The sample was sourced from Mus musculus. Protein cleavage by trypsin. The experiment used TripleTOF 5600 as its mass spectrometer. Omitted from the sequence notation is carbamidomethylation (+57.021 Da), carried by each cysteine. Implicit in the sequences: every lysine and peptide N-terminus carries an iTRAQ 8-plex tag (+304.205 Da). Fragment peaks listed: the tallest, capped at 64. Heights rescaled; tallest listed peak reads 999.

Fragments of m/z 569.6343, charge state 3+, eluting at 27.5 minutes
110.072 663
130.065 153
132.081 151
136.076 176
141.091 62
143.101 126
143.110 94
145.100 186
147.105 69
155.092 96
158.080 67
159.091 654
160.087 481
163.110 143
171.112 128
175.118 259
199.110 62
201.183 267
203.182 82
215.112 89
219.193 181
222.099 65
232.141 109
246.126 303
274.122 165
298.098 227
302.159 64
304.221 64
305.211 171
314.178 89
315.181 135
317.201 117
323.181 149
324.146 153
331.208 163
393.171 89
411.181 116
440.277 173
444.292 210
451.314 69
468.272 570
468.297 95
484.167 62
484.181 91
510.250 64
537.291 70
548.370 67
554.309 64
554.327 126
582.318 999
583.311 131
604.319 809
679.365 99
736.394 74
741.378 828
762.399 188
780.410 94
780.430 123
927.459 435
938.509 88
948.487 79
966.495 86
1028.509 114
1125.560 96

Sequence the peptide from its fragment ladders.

At charge 3+, a precursor m/z of 569.6343 gives a neutral mass of 1705.881 Da.

We read the y series from the C-terminus, starting from water plus a proton (19.018):
y1 175.118: +156.100 = R
y2 232.141: +57.023 = G
y3 331.208: +99.067 = V
y4 444.292: +113.084 = L/I
y5 604.319: +160.027 = C(+57.02)
y6 741.378: +137.059 = H
y7 927.459: +186.081 = W
y8 1028.509: +101.050 = T
y9 1125.560: +97.051 = P
Delta mass, final y ion to intact peptide (MH+): 581.33 = possibly N + Y, after taking off the terminal +304.21

Start at 1.007 (a proton) and follow the b series from the N-terminus:
b1 468.272: +467.265 = Y with the terminal +304.21
b2 582.318: +114.046 = N
b3 679.365: +97.047 = P
b4 780.410: +101.045 = T
b5 966.495: +186.085 = W

Calculated mass 1705.867 Da; matched peptide YNPTWHCIVGR. The mass differences alone cannot distinguish L from I.

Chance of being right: 90%
Ion assignments: y1 175.118, y2 232.141, y3 331.208, y4 444.292, y5 604.319, y6 741.378, y7 927.459, y8 1028.509, y9 1125.560, b1 468.272, b2 582.318, b3 679.365, b4 780.410, b5 966.495, y2-NH3 215.112, y3-NH3 314.178, b4-H2O 762.399, b5-H2O 948.487, a1 440.277, a2 554.327, int CI-CO 246.126, int CI 274.122, int HC 298.098, int WH 324.146, int HCI 411.181, int HCIV 510.250, imm. H 110.072, imm. Y 136.076, imm. W 159.091, whole tag 305.211